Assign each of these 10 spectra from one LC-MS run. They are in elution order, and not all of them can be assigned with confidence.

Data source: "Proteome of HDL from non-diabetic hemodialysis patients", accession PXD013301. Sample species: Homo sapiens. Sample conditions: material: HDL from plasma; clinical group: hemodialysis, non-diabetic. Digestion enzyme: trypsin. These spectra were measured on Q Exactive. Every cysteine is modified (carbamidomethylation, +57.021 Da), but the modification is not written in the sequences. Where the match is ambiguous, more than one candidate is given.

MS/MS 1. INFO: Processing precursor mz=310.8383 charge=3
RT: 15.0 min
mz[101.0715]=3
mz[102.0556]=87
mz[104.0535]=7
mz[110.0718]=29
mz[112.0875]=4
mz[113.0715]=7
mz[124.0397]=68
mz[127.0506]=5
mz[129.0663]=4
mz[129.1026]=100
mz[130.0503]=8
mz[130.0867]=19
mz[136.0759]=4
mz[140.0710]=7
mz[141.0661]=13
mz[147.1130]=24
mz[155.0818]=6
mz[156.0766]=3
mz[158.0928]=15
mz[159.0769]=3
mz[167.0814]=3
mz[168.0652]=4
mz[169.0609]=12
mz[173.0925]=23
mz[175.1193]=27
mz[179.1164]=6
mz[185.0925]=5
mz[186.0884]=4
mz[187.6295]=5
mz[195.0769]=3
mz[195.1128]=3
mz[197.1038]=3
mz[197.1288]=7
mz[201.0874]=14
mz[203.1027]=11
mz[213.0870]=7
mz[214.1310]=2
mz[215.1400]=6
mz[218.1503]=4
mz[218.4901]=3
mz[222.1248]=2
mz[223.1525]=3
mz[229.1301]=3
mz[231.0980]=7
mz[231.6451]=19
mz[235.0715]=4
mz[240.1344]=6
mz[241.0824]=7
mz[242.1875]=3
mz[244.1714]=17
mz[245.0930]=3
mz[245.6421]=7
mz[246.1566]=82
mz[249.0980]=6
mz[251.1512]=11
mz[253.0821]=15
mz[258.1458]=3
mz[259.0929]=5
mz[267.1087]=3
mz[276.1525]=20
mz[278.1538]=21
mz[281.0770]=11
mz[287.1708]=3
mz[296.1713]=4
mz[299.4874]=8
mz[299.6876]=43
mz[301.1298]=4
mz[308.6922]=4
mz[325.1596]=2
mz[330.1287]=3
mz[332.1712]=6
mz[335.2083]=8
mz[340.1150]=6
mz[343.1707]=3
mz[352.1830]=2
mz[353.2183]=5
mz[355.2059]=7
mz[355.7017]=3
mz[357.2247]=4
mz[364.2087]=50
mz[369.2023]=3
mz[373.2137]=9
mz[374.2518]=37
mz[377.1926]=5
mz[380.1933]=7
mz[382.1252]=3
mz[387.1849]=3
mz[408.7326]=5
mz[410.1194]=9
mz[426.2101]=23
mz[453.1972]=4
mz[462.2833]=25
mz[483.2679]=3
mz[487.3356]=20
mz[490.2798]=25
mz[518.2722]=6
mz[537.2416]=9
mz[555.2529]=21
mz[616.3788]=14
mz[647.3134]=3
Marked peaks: Imm-E = 102.06, Imm-R-17 = 112.09, a2 = 158.09, b2-17 = 169.06, y1 = 175.12, y3-17^2+ = 179.12, b2 = 186.09, y3^2+ = 187.63, y2-17 = 229.13, y4^2+ = 244.17, y2 = 246.16, y5-18^2+ = 299.69, y5^2+ = 308.69, internal-AEE = 330.13, y3-17 = 357.22, y6-18^2+ = 364.21, y6^2+ = 373.21, y3 = 374.25, y7^2+ = 408.73, y4 = 487.34, y5 = 616.38
Proposed peptide: NAEELKAR
How sure: firm
Calculated monoisotopic mass: 929.4930 Da
Intensity explained: 37%
Cleavages seen: 7 of 7
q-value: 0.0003
Observed mass: 929.493 Da
Order taken from the database: none

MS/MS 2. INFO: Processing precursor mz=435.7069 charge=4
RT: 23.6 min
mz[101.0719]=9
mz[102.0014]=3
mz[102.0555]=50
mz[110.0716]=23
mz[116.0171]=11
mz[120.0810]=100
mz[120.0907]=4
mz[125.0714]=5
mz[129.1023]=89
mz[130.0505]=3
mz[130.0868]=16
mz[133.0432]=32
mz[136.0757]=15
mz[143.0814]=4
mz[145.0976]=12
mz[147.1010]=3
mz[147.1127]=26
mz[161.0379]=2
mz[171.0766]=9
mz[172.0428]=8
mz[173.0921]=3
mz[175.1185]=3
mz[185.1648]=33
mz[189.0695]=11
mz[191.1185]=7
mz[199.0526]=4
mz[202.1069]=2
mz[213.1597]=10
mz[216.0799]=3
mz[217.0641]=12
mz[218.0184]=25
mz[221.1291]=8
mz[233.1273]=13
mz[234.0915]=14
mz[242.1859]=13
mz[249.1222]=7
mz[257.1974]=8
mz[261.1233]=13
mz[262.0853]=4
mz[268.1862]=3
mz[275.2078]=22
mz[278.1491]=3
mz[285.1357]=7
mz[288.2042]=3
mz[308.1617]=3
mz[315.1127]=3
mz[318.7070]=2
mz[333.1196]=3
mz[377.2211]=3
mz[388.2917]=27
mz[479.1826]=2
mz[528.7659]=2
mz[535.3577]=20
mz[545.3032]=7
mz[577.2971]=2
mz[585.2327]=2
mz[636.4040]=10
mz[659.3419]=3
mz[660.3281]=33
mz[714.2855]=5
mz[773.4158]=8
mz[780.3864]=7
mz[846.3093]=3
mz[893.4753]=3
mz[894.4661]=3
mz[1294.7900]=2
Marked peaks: none made
Proposed peptide: no reliable match
Observed mass: 1738.798 Da

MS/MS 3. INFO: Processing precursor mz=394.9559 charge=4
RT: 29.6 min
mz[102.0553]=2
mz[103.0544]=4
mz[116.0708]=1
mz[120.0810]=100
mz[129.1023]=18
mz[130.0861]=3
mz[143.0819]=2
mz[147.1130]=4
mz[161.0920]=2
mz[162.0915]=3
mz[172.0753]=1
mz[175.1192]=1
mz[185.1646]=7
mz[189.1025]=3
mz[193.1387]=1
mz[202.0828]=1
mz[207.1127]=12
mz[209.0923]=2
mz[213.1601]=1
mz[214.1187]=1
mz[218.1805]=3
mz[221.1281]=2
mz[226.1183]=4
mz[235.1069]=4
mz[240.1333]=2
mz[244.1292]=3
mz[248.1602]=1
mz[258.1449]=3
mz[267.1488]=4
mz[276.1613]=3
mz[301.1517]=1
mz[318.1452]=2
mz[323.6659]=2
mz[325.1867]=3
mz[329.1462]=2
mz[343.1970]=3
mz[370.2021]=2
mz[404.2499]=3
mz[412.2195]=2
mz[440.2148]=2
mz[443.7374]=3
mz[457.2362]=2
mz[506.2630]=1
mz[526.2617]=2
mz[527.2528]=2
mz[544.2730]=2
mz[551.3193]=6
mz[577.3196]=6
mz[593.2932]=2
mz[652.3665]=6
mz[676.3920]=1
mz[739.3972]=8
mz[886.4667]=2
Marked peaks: Imm-E = 102.06, Imm-F = 120.08, y1-18 = 129.10, y1-17 = 130.09, y1 = 147.11, internal-NS = 202.08, internal-SF-28 = 207.11, internal-VN = 214.12, b2-18 = 226.12, internal-SF = 235.11, b2 = 244.13, y2-18 = 258.14, y4^2+ = 276.16, internal-VNS = 301.15, b3-18 = 325.19, b3 = 343.20, y6^2+ = 370.20, y3 = 404.25, b4-17 = 440.21, y7^2+ = 443.74, b4 = 457.24, internal-TFKE = 506.26, b5-18 = 526.26, b5 = 544.27, y4 = 551.32, y5 = 652.37, y6 = 739.40, y7 = 886.47
Proposed peptide: DKVNSFFSTFKEK
How sure: firm
Calculated monoisotopic mass: 1575.7933 Da
Intensity explained: 78%
Cleavages seen: 10 of 12
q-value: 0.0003
Observed mass: 1575.794 Da
Order taken from the database: D1-K2, K11-E12

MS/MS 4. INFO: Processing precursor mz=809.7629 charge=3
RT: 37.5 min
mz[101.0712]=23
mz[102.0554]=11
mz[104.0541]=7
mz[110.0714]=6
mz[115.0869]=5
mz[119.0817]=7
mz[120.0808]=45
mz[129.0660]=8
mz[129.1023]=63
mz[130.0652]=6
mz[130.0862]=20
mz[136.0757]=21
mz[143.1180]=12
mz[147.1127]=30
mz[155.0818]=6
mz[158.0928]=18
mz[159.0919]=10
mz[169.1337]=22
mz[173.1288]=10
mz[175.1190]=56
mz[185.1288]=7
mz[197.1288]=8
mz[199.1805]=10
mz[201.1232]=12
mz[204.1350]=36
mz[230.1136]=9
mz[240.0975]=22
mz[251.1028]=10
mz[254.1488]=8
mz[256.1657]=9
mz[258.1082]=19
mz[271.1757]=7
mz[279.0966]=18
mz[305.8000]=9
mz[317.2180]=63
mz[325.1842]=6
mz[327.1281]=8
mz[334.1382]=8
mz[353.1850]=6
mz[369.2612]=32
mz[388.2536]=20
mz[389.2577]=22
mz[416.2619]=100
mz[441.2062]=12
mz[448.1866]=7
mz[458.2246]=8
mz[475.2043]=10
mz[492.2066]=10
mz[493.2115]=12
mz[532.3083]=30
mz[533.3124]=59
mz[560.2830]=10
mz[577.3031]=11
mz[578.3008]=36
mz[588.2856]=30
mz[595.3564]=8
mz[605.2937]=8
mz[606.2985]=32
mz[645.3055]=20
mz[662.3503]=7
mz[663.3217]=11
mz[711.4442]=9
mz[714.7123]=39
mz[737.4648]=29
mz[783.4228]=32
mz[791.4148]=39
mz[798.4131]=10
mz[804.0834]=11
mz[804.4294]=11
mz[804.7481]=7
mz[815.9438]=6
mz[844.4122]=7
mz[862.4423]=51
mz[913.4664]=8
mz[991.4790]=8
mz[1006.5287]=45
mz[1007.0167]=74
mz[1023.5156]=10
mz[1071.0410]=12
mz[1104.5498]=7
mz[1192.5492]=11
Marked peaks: Imm-Q = 101.07, Imm-E = 102.06, Imm-Y = 136.08, a2 = 143.12, y1-17 = 158.09, y1 = 175.12, y2-17 = 271.18, y3 = 416.26, b11^2+ = 662.35, b13^2+ = 783.42, b7 = 798.41, precursor-17^3+ = 804.08, y7 = 862.44, b15^2+ = 913.47, y8 = 991.48, b17^2+ = 1006.53, y9 = 1104.55
Proposed peptide: IGDNLRELQQRLEPYADQLR
How sure: good
Calculated monoisotopic mass: 2426.2666 Da
Intensity explained: 27%
Cleavages seen: 7 of 19
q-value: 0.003
Observed mass: 2426.267 Da
Order taken from the database: I1-E7, L8-R11, P14-Y15, A16-D17, Q18-L19

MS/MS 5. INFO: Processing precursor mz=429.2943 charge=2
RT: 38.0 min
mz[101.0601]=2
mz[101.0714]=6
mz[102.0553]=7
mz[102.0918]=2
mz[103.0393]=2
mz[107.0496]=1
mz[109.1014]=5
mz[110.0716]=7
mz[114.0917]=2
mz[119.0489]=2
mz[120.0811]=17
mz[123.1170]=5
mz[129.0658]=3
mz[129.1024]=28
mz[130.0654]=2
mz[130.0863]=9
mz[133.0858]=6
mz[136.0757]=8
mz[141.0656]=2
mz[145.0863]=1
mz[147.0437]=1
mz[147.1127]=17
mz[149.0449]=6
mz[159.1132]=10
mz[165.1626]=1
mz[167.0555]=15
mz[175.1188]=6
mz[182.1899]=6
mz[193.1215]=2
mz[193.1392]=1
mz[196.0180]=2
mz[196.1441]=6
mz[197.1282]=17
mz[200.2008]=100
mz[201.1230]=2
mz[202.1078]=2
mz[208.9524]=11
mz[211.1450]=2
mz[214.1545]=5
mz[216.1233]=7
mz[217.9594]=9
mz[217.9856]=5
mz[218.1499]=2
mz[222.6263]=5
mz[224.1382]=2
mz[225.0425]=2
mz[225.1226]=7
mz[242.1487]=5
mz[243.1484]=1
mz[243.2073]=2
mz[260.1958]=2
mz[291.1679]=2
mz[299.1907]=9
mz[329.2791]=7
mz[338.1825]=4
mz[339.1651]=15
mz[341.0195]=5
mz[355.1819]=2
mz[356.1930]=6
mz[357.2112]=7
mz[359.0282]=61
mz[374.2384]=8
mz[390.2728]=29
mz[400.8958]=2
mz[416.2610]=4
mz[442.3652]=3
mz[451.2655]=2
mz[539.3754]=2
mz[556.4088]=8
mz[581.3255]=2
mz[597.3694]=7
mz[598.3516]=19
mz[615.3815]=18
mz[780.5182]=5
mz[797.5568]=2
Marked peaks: none made
Proposed peptide: none found
Observed mass: 856.574 Da

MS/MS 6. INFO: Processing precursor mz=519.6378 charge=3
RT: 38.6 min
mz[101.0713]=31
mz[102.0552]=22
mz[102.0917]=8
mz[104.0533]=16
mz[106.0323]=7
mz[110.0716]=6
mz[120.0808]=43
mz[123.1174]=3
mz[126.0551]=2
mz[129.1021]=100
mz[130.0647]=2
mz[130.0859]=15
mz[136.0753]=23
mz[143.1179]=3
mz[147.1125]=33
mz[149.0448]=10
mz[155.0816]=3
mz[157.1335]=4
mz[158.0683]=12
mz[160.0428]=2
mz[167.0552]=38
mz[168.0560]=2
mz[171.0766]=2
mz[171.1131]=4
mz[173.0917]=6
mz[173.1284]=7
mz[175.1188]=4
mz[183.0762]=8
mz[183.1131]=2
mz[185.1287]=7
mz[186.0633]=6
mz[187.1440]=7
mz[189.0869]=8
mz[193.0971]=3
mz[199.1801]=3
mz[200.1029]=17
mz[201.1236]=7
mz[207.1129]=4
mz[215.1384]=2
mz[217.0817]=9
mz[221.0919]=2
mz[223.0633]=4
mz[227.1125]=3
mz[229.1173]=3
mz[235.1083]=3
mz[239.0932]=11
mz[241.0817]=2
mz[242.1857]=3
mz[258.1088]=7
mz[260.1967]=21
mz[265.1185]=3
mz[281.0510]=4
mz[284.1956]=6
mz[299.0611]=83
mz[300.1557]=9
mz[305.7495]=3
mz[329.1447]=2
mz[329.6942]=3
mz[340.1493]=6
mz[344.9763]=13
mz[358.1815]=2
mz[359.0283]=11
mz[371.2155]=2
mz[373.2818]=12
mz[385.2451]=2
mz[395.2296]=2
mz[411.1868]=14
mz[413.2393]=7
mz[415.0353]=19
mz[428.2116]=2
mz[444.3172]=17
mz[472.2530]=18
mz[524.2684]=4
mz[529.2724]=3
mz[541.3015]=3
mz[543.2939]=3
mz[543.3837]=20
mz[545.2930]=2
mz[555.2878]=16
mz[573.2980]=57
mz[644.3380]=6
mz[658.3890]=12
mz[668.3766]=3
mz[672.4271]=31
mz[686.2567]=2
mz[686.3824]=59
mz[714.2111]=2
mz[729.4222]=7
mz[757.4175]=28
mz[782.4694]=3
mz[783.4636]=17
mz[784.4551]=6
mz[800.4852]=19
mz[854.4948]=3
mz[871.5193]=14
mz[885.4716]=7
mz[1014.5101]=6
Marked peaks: Imm-Q = 101.07, Imm-E = 102.06, y1-18 = 129.10, y1-17 = 130.09, y1 = 147.11, y3^2+ = 187.14, b2-17 = 227.11, y2-18 = 242.19, y2 = 260.20, internal-VAL = 284.20, internal-EVA = 300.16, internal-AQE = 329.14, y3 = 373.28, internal-EVAL = 413.24, internal-AQEV = 428.21, y4 = 444.32, b4 = 472.25, y5 = 543.38, b5-18 = 555.29, b5 = 573.30, a6 = 658.39, b6-18 = 668.38, y6 = 672.43, b6 = 686.38, a7 = 729.42, b7 = 757.42, y7-18 = 782.47, y7-17 = 783.46, y7 = 800.49, y8-17 = 854.49, y8 = 871.52, b8 = 885.47, b9 = 1014.51
Proposed peptide: SRLDTLAQEVALLK
How sure: firm
Calculated monoisotopic mass: 1555.8934 Da
Intensity explained: 54%
Cleavages seen: 10 of 13
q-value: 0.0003
Observed mass: 1555.892 Da
Order taken from the database: S1-D4

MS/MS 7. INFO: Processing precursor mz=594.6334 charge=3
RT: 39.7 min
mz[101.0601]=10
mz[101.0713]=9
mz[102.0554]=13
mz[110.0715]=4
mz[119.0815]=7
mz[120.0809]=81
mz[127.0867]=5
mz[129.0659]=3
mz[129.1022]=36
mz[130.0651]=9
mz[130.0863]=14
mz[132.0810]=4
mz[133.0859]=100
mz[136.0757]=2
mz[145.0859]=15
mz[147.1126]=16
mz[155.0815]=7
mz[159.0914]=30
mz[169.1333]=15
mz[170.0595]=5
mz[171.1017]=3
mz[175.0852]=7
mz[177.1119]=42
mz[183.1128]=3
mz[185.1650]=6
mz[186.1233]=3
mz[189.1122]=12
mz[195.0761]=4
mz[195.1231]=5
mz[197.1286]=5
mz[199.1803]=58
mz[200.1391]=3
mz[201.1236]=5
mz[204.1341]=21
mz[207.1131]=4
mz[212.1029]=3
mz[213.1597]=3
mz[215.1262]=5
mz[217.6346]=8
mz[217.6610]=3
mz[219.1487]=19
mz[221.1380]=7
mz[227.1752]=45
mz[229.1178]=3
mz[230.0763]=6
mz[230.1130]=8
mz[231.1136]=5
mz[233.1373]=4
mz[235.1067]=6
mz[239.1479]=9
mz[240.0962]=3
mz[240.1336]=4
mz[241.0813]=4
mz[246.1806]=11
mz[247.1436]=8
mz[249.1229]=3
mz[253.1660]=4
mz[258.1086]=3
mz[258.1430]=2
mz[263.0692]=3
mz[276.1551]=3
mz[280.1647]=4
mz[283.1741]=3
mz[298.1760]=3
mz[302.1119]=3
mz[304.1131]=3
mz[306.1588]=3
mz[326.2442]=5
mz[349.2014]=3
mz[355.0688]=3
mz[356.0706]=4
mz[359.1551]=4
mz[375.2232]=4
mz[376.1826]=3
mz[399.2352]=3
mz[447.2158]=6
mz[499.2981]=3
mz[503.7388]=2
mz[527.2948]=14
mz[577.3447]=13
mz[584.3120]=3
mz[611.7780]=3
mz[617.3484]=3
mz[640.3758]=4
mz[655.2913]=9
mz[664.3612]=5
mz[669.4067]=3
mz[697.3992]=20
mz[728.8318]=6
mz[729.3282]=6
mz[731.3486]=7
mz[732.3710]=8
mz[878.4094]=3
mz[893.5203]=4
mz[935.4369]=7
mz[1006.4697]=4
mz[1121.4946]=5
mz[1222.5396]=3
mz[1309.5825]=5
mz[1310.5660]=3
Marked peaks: Imm-H = 110.07, Imm-F = 120.08, y1-18 = 129.10, y1-17 = 130.09, y1 = 147.11, y2-18 = 186.12, a2 = 199.18, y2 = 204.13, b2 = 227.18, internal-GDG = 230.08, internal-STD = 304.11, b3 = 326.24, y4-17 = 359.16, y4 = 376.18, y5 = 447.22, y10^2+ = 503.74, y12^2+ = 611.78, y13^2+ = 655.29, y14^2+ = 728.83, y14^2+ M+1 = 729.33, y7 = 731.35, b14^2+ = 732.37, y8 = 878.41, y9 = 935.44, y10 = 1006.47, y11 = 1121.49, y12 = 1222.54, y13 = 1309.58
Proposed peptide: LLVFSTDAGFHFAGDGK
How sure: firm
Calculated monoisotopic mass: 1780.8784 Da
Intensity explained: 40%
Cleavages seen: 14 of 16
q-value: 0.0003
Observed mass: 1780.878 Da
Order taken from the database: H11-F12

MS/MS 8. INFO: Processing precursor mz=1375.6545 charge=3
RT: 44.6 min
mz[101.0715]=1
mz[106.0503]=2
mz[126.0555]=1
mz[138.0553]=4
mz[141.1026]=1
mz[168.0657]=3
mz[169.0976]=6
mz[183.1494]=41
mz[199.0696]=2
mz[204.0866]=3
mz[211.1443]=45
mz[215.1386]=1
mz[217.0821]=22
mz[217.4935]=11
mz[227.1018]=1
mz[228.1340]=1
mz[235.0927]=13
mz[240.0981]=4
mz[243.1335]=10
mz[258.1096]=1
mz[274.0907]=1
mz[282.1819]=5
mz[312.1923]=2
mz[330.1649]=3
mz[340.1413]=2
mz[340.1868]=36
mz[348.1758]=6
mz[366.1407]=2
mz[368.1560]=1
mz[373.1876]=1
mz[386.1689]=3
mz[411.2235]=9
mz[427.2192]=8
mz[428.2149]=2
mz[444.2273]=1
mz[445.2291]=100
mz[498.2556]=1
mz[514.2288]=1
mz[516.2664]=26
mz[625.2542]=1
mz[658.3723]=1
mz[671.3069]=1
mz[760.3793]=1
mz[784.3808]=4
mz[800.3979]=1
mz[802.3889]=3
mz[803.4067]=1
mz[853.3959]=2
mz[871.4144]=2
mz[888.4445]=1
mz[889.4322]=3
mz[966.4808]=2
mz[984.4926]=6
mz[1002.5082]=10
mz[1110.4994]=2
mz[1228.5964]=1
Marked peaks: Imm-Q = 101.07, y1 = 106.05, internal-AP-28 = 141.10, internal-AP = 169.10, internal-LP-28 = 183.15, b2-18 = 199.07, internal-LP = 211.14, internal-TL = 215.14, b2 = 217.08, internal-PE = 227.10, internal-QV = 228.13, y2 = 235.09, internal-EQ-18 = 240.10, internal-EL = 243.13, internal-EQ = 258.11, internal-LAP = 282.18, y3-18 = 330.16, internal-LPE = 340.19, y3 = 348.18, internal-EQQ-18 = 368.16, internal-QML = 373.19, internal-EQQ = 386.17, internal-APLE = 411.22, y4-18 = 427.22, internal-QMLA = 444.23, y4 = 445.23, y5-18 = 498.26, internal-EQQQ = 514.23, y5 = 516.27, b6-18 = 671.31, y7 = 760.38, b7-18 = 784.38, b7 = 802.39, b8-18 = 871.41, y8 = 888.44, b8 = 889.43, b9-18 = 984.49, b9 = 1002.51, b11 = 1228.60
Proposed peptide: ESQDKTLSLPELEQQQEQQQEQQQEQVQMLAPLES
How sure: good
Calculated monoisotopic mass: 4123.9492 Da
Intensity explained: 90%
Cleavages seen: 12 of 34
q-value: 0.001
Observed mass: 4123.942 Da
Order taken from the database: E1-S2, Q3-L7, P10-E11, L12-V27, M29-L30

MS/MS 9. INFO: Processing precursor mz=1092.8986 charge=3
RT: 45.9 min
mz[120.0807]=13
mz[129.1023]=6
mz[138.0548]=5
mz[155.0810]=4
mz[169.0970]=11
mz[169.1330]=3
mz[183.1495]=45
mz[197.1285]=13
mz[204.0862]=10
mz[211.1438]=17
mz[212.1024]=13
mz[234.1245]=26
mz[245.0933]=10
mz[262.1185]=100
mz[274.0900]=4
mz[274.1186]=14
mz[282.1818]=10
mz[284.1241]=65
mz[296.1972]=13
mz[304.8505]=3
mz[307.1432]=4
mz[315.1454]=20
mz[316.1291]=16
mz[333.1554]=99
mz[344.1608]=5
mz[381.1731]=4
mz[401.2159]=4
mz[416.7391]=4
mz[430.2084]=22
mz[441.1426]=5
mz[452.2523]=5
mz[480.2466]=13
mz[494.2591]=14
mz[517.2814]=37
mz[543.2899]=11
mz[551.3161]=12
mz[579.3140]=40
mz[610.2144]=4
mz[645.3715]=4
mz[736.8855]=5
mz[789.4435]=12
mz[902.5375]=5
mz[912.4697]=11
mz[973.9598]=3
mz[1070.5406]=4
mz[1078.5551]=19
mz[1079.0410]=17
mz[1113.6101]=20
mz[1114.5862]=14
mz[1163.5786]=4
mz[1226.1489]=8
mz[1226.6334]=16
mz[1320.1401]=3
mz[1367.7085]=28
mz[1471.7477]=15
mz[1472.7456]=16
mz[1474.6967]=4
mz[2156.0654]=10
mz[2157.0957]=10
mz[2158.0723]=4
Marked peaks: Imm-F = 120.08, y1-18 = 129.10, internal-PG = 155.08, internal-AP = 169.10, internal-PV-28 = 169.13, internal-PI-28 = 183.15, internal-PV = 197.13, internal-PI = 211.14, internal-NP = 212.10, a2 = 234.12, b2-17 = 245.09, b2 = 262.12, internal-API = 282.18, internal-PGE = 284.12, internal-PVV = 296.20, y2 = 307.14, b3-18 = 315.15, b3-17 = 316.13, b3 = 333.16, b4 = 430.21, internal-PGEPV = 480.25, internal-PIPGE = 494.26, y4 = 517.28, b5 = 543.29, internal-PGEPVV = 579.31, y5 = 645.37, y18^2+ = 1078.56, y9 = 1113.61, y21^2+ = 1226.15, y24^2+ = 1367.71, y12 = 1471.75, y26^2+ = 1472.75, y18 = 2156.07
Proposed peptide: NFAPIPGEPVVPILCSNPNFPEELKPLCK
How sure: good
Calculated monoisotopic mass: 3275.6723 Da
Intensity explained: 80%
Cleavages seen: 11 of 28
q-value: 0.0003
Observed mass: 3275.674 Da
Order taken from the database: N1-F2, P6-E8, P9-V11, P12-N17, P18-F20, P21-L24, P26-L27, C28-K29

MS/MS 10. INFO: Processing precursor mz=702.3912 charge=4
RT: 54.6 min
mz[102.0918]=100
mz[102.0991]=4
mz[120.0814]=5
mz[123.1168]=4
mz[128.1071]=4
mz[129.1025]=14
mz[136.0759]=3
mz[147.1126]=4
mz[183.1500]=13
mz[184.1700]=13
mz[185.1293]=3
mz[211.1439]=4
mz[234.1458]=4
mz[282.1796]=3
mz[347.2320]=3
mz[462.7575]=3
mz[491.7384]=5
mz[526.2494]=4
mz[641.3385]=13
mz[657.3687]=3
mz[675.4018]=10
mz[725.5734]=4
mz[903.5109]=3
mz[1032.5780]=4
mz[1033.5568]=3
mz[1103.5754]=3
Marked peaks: y1-18 = 129.10, y1 = 147.11, b2 = 185.13, y2 = 234.15, internal-PLA = 282.18, y3 = 347.23, b9^2+ = 462.76, internal-PLAED = 526.25, b12^2+ = 641.34, y12^2+ = 657.37, y6 = 675.40, y8 = 903.51, y10 = 1103.58
Proposed peptide: LAQKVPTADLEDVLPLAEDITNILSK
How sure: good
Calculated monoisotopic mass: 2805.5375 Da
Intensity explained: 31%
Cleavages seen: 10 of 25
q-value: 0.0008
Observed mass: 2805.536 Da
Order taken from the database: L1-A2, Q3-D9, L10-D12, V13-L14, P15-L16, A17-E18, D19-I20, T21-I23